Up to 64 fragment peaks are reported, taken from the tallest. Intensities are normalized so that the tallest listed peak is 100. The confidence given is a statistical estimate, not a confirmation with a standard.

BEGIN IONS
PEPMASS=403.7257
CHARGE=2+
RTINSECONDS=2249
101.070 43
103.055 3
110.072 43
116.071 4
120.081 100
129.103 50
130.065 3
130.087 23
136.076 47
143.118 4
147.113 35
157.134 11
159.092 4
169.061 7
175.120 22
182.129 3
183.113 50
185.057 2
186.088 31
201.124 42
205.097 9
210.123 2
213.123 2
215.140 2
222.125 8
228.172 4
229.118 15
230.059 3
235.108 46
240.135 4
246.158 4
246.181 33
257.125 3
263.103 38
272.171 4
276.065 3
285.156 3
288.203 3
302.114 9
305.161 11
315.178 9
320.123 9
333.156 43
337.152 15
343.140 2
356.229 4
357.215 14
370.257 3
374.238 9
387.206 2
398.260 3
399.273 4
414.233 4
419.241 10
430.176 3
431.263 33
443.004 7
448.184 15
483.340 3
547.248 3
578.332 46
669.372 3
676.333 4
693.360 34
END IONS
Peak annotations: y1 +K 147.113 | y2 +V 246.181 | y3 +Q 374.238 | y4 +G 431.263 | y5 +F 578.332 | y6 +D 693.360 | b2 +LD 229.118 | y1-H2O 129.103 | y1-NH3 130.087 | y2-H2O 228.172 | y3-H2O 356.229 | y3-NH3 357.215 | y4-NH3 414.233 | y6-NH3 676.333 | a2 201.124 | int. GQV 285.156 | int. DFG 320.123 | int. FGQ 333.156 | int. DFGQ 448.184 | Imm-Q 101.070 | Imm-F 120.081
Candidate: LDFGQVK - almost certain
Mods: none | Formula: C37H59N9O11 | Backbone bonds with an ion: 6 of 6 | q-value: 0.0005 | Protein: DUF2715 domain-containing protein (FUT82_09755, A0A0B7GY70) | Location: 160-166 | Precursor neutral mass: 805.437 Da

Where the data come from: The digestion used trypsin. The instrument in this experiment was Q Exactive.